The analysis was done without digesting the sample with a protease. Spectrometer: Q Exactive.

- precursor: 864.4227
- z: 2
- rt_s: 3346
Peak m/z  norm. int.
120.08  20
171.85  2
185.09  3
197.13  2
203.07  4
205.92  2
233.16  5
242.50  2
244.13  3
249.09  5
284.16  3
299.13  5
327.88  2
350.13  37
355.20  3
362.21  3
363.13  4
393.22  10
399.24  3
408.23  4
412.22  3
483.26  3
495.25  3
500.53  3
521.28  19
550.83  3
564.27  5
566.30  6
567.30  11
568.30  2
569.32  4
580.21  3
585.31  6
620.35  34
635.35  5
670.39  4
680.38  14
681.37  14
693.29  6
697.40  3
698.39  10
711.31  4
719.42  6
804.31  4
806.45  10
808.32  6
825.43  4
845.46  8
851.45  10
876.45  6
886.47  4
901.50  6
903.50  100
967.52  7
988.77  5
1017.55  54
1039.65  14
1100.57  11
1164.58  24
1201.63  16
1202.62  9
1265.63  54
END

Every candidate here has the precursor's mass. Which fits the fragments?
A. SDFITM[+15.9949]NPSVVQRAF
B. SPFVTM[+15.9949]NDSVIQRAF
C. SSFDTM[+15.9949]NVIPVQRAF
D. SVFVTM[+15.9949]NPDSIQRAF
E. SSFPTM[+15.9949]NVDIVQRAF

Choice A (SDFITM[+15.9949]NPSVVQRAF).

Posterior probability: 99%
Peak labels: 393.22 = y3 +RAF, 521.28 = y4 +Q, 620.35 = y5 +V, 719.42 = y6 +V, 806.45 = y7 +S, 903.50 = y8 +P, 1017.55 = y9 +N, 1164.58 = y10 +M[+15.9949], 1265.63 = y11 +T, 203.07 = b2 +SD, 350.13 = b3 +F, 711.31 = b6 +ITM[+15.9949], 886.47 = y8-17, 1201.63 = y11-64, 693.29 = b6-18, 808.32 = b7-17, 185.09 = PS internal, 249.09 = TM[+15.9949] internal, 284.16 = PSV internal, 299.13 = NPS internal, 362.21 = FIT internal, 363.13 = TM[+15.9949]N internal, 120.08 = F immonium